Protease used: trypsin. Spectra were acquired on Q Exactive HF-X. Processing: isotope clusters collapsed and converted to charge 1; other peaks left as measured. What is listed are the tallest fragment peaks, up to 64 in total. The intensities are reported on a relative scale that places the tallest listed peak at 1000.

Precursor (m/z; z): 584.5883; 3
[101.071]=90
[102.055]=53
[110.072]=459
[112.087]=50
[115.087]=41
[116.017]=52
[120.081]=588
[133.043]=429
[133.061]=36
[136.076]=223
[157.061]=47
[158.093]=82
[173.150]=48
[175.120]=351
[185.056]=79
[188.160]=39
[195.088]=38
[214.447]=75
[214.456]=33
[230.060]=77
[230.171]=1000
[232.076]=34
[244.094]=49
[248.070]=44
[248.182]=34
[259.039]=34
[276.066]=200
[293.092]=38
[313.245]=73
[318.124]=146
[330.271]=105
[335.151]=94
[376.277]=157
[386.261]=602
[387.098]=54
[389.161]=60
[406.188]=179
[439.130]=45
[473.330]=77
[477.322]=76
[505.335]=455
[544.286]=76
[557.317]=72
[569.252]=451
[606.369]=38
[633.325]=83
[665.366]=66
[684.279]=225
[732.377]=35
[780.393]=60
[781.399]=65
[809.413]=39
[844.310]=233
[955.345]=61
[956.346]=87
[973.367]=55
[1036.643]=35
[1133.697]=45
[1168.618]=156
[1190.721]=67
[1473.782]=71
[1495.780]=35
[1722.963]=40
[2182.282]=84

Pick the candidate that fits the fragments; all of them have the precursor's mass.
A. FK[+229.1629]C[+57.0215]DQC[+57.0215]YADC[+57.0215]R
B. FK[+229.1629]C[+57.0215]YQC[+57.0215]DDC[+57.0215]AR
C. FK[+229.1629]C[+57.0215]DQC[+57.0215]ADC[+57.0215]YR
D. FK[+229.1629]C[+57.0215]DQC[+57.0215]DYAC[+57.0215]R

D

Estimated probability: 99%
Assigned peaks: tag ion at 230.171; immonium F at 120.081; b2 at 505.335; y4 at 569.252; immonium C(cam) at 133.043; y1 at 175.120; y6 at 844.310; y5 at 684.279; immonium Y at 136.076; y3 at 406.188; y2-NH3 at 318.124; y2 at 335.151; immonium Q at 101.071; internal-K[+229.1629]C[+57.0215]D at 633.325; y1-NH3 at 158.093; b3 at 665.366; y7-NH3 at 955.345; b4 at 780.393; y3-NH3 at 389.161; immonium R-NH3 at 112.087; internal-C[+57.0215]DY at 439.130